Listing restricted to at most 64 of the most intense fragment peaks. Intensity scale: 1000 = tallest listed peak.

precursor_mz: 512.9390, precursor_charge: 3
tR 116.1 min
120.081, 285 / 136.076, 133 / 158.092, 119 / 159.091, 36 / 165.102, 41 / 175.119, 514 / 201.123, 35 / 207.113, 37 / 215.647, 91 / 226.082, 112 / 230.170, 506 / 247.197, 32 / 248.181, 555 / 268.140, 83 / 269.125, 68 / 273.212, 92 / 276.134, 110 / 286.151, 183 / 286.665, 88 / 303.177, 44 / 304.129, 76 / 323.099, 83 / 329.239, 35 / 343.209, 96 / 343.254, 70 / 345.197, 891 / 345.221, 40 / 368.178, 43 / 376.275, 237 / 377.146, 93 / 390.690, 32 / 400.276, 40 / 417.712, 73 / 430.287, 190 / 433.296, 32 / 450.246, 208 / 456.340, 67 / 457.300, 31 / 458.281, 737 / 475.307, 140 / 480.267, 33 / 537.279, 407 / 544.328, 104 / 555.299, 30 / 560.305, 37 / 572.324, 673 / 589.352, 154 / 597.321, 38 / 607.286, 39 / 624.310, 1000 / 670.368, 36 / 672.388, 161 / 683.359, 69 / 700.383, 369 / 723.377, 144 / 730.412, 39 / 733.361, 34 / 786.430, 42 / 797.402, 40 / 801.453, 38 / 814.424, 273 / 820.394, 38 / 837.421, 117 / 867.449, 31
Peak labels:
y1 +R: 175.119
y2 +Q: 303.177
y3 +F: 450.246
y4 +S: 537.279
y5 +S: 624.310
y6 +V: 723.377
y7 +N: 837.421
b1 +(tmt)-D: 345.197
b2 +L: 458.281
b3 +N: 572.324
b4 +Q: 700.383
b5 +N: 814.424
y1-NH3: 158.092
y2-NH3: 286.151
y5-NH3: 607.286
y7-NH3: 820.394
b3-NH3: 555.299
b4-NH3: 683.359
b5-NH3: 797.402
a2: 430.287
a3: 544.328
a4: 672.388
a5: 786.430
internal FQ: 276.134
F immonium: 120.081
cleaved tag: 230.170
Likeliest peptide: (tmt)-DLNQNVSSFQR
Reliability: 99%
Elemental formula: C62[13C]4H106N19[15N]O22
Share of listed intensity explained: 71%
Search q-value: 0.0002
Source protein: V-type proton ATPase 116 kDa subunit a 2 (ATP6V0A2, Q9Y487)
Position in protein: 39-49
Species: Homo sapiens
Precursor neutral mass: 1535.795 Da

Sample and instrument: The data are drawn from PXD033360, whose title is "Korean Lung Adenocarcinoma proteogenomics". The sample was prepared from Homo sapiens. Sample details: material: lung tissue; clinical group: never-smoker lung adenocarcinoma without EGFR or ALK alteration; extract: tryptic peptides, high-pH reversed-phase fraction, global proteome; fraction: 10. Proteins were cut into peptides with trypsin. Instrument: Q Exactive; fragmentation: HCD.